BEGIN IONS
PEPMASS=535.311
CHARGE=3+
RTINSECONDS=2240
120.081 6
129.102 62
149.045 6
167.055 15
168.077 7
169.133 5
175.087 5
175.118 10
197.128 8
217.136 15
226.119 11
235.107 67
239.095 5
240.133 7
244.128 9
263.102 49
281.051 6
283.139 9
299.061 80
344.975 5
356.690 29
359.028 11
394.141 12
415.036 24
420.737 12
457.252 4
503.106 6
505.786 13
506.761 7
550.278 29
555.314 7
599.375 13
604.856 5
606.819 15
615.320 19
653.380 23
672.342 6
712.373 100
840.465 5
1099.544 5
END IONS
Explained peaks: 175.118 is y1; 457.252 is y7 2+; 505.786 is y8 2+; 555.314 is y9 2+; 604.856 is y10 2+; 653.380 is y11 2+; 168.077 is b2-H2O; 120.081 is Imm-F
Best hit: QGLPVVPQGHLFRR - very likely, 90%
Modifications: none
Calculated mass: 1602.9107 Da
Bond coverage: 6 of 13
From protein: Translation initiation factor 5A-like N-terminal domain-containing protein (ASPBRDRAFT_29489, A0A1L9ULJ6)
Taxon: Aspergillus brasiliensis
Order not fixed by the main ion series: Q1-L3, Q8-R13
Likely co-fragmented peptide: DFMLSGDKPPNAASR [z=3] - 263.102 is b2; 394.141 is b3; 615.320 is y6; 712.373 is y7; 840.465 is y8; 1099.544 is y11

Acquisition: Organism: Aspergillus brasiliensis CBS 101740. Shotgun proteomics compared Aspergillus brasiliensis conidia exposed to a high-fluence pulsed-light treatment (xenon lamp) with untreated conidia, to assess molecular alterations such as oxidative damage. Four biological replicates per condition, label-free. Recorded for this sample: strain: CBS 101740; material: conidia; treatment: pulsed light; dose: 1.24 J/cm2. The digesting enzyme was trypsin. Instrument = Q Exactive HF.